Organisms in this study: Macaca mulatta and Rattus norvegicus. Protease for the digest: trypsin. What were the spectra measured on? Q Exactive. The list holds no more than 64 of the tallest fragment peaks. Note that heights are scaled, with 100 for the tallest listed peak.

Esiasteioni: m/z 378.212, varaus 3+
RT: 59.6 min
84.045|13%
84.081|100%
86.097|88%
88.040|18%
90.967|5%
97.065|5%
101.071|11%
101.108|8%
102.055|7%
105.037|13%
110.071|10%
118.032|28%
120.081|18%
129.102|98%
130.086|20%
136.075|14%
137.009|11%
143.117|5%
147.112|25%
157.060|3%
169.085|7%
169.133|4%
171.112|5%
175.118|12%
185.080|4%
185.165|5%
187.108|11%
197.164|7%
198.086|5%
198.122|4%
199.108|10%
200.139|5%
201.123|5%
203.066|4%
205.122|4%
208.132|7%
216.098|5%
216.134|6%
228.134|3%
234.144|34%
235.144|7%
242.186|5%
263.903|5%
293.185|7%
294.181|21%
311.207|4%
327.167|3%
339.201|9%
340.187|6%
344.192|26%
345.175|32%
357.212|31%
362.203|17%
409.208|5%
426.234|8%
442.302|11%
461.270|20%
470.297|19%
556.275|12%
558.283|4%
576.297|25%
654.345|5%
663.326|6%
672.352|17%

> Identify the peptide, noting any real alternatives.
1. KLDLSN(deam)VQSK (99%)

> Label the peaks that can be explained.
147.112,y1
234.144,y2
362.203,y3
461.270,y4
576.297,y5
663.326,y6
242.186,b2
357.212,b3
470.297,b4
672.352,b6
129.102,y1-H2O
130.086,y1-NH3
216.134,y2-H2O
344.192,y3-H2O
345.175,y3-NH3
558.283,y5-H2O
339.201,b3-H2O
340.187,b3-NH3
654.345,b6-H2O
101.108,a1
442.302,a4
198.086,internal QS-H2O
200.139,internal VQ-CO
201.123,internal LS
203.066,internal SN(deam)
216.098,internal QS
228.134,internal VQ
84.045,Q-NH3 immonium
84.081,K-NH3 immonium
86.097,L/I immonium
88.040,D immonium
101.071,Q immonium

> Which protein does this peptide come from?
Microtubule-associated protein tau (MAPT, P57786, Macaca mulatta), residues 299 to 308; the same sequence is also encoded elsewhere (other genes: 2).

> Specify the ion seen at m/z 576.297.
The ion y5 gives the peak at m/z 576.297; it corresponds to the last 5 residues (NVQSK), charge 1+.

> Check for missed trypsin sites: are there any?
Yes, 1; the enzyme did not cut after K1.

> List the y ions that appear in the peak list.
y1, y2, y3, y4, y5 and y6.